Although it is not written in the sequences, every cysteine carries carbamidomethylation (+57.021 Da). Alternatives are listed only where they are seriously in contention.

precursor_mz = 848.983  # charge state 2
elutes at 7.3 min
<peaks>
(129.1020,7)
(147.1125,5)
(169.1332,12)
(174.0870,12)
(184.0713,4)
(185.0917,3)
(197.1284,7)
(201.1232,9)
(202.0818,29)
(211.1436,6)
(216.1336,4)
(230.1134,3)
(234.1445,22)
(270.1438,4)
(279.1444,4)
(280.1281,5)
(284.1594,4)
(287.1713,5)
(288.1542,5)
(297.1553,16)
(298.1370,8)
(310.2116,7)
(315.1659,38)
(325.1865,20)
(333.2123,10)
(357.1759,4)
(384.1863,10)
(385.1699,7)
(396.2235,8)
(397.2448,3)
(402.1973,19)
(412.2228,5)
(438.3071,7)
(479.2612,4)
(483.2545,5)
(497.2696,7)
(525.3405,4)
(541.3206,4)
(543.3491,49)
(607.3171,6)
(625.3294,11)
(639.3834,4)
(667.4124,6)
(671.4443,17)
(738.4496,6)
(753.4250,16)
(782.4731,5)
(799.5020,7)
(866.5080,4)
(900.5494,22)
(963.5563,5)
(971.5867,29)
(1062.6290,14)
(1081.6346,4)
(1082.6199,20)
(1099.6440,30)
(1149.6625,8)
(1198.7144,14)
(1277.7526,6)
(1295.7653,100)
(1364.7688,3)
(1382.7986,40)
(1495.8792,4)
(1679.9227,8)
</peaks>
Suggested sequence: NSLSPVQATQKPLVSK
ID confidence: high
PTMs: none; Elemental formula: C74H129N21O24; Theoretical neutral mass: 1695.9519 Da; Matched intensity: 87%; Backbone bonds with an ion: 13 of 15; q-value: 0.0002; Order not shown by the fragments: N1-S2, P12-L13
Annotated peaks: y1-18 129.10, y1 147.11, internal-PV-28 169.13, a2 174.09, b2-18 184.07, internal-SP 185.09, internal-PV 197.13, internal-SL 201.12, b2 202.08, internal-PL 211.14, y2-18 216.13, internal-TQ 230.11, y2 234.14, internal-SLS-18 270.14, internal-SPV 284.16, a3 287.17, internal-SLS 288.15, b3-18 297.16, b3-17 298.14, internal-PLV 310.21, b3 315.17, internal-PVQ 325.19, y3 333.21, b4-18 384.19, b4-17 385.17, internal-PVQA 396.22, internal-LSPV 397.24, b4 402.20, internal-KPLV 438.31, internal-PVQAT 497.27, y5-18 525.34, y10-18^2+ 541.32, y5 543.35, internal-PVQATQ 625.33, y12-18^2+ 639.38, y6 671.44, y7-17 782.47, y7 799.50, y8 900.55, y9 971.59, y10-18 1081.63, y10-17 1082.62, y10 1099.64, y11 1198.71, y12-18 1277.75, y12 1295.77, y13 1382.80, y14 1495.88

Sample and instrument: Protein cleavage by trypsin. The mass spectrometer was Orbitrap Fusion Lumos.